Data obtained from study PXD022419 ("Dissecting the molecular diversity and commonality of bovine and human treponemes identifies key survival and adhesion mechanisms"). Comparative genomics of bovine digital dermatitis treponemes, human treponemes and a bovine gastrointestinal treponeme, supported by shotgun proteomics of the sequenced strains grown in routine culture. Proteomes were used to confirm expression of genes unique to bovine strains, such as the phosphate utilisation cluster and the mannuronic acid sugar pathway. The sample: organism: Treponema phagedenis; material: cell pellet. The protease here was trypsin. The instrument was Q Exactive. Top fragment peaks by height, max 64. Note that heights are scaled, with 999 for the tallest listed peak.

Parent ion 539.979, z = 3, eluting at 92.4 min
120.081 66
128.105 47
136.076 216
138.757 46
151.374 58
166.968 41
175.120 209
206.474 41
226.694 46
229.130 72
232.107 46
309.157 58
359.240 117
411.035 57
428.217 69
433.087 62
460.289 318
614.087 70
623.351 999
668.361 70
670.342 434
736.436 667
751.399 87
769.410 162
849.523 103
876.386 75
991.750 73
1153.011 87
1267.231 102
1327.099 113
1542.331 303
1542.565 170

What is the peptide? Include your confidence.
#1 TPASAIEVLLYTIAR: 99%

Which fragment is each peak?
175.12 [y1], 359.24 [y3], 460.29 [y4], 623.35 [y5], 736.44 [y6], 849.52 [y7], 428.22 [b5], 670.34 [b7], 769.41 [b8], 229.13 [y2-17], 751.40 [b8-18], 136.08 [imm. Y]

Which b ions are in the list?
b5, b7 and b8.